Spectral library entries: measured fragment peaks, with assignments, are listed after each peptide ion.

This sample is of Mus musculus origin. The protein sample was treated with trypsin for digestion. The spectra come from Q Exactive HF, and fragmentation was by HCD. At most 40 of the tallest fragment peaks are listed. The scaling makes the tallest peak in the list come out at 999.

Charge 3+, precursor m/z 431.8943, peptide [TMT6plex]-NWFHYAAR
120.0810 / 943 "F immonium" | 132.0809 / 49 | 136.0757 / 346 "Y immonium" | 143.0816 / 72 "internal AA" | 152.9514 / 67
158.0924 / 274 "y1-NH3" | 159.0917 / 335 "W immonium" | 175.1190 / 652 "y1" | 207.1129 / 147 "internal YA-CO" | 213.8489 / 124
213.8556 / 125 | 229.1295 / 268 "y2-NH3" | 230.1704 / 411 "whole tag" | 232.1123 / 135 | 235.1078 / 189 "internal YA"
243.1391 / 57 | 244.1121 / 108 | 246.1567 / 79 "y2" | 247.1966 / 51 | 248.1806 / 217
251.6521 / 75 | 273.1345 / 190 "internal HY-CO" | 285.1344 / 59 "internal FH" | 300.1666 / 122 "y3-NH3" | 301.1294 / 195 "internal HY"
301.4218 / 59 | 316.2177 / 206 "a1" | 317.1930 / 307 "y3" | 344.2126 / 999 "b1" | 354.1556 / 121
361.2393 / 59 | 369.9034 / 52 | 401.2339 / 56 | 463.2294 / 64 "y4-NH3" | 480.2564 / 575 "y4"
502.2973 / 581 "a2" | 530.2924 / 520 "b2" | 617.3154 / 203 "y5" | 649.3672 / 140 "a3" | 677.3617 / 200 "b3"
Confidence in the match: 99%

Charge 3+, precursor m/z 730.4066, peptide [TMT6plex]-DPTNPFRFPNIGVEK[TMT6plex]
120.0809 / 215 "F immonium" | 173.1499 / 104 | 176.1599 / 122 | 188.1599 / 116 | 212.1030 / 164 "internal NP"
217.1339 / 51 | 228.1548 / 52 | 230.1703 / 999 "whole tag" | 230.1764 / 85 | 247.1969 / 139
248.1806 / 178 | 271.6129 / 75 | 273.2121 / 327 | 301.4284 / 210 | 313.1505 / 90 "internal PTN"
323.9088 / 52 | 327.1476 / 89 | 345.1966 / 826 "b1" | 376.2752 / 404 "y1" | 384.2026 / 247
392.2703 / 92 | 433.2626 / 106 | 476.7815 / 158 | 495.7635 / 213 | 505.3184 / 222 "y2"
536.3152 / 48 | 543.2980 / 110 "b3" | 574.7309 / 202 | 604.3872 / 50 "y3" | 629.3458 / 52 "a4"
657.3410 / 518 "b4" | 661.4083 / 365 "y4" | 774.4923 / 97 "y5" | 923.0130 / 142 "y14(2+)" | 985.5869 / 156 "y7"
1040.5359 / 89 "b7-NH3" | 1487.7573 / 97 | 1686.8906 / 113 | 1687.8936 / 218 | 1691.9006 / 101
Confidence in the match: 99%